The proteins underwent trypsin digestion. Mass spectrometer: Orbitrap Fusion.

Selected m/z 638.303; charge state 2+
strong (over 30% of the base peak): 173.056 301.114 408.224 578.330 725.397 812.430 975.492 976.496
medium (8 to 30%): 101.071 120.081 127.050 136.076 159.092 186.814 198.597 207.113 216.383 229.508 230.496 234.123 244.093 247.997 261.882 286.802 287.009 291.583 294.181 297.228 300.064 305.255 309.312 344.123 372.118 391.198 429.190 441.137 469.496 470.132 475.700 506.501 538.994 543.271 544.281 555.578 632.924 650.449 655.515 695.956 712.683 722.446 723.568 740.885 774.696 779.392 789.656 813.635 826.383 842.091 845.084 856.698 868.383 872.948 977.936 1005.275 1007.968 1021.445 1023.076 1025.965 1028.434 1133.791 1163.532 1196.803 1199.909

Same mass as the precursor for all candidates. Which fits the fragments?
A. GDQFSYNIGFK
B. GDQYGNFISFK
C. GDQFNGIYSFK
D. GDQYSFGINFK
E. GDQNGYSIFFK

Candidate D.

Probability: 99%
Identified fragments: 294.181 [y2] | 408.224 [y3] | 578.330 [y5] | 725.397 [y6] | 812.430 [y7] | 975.492 [y8] | 173.056 [b2] | 301.114 [b3] | 868.383 [b8] | 391.198 [y3-NH3] | 543.271 [y9-H2O^2] | 101.071 [Imm-Q] | 120.081 [Imm-F] | 136.076 [Imm-Y] | 976.496 [y8 isotope]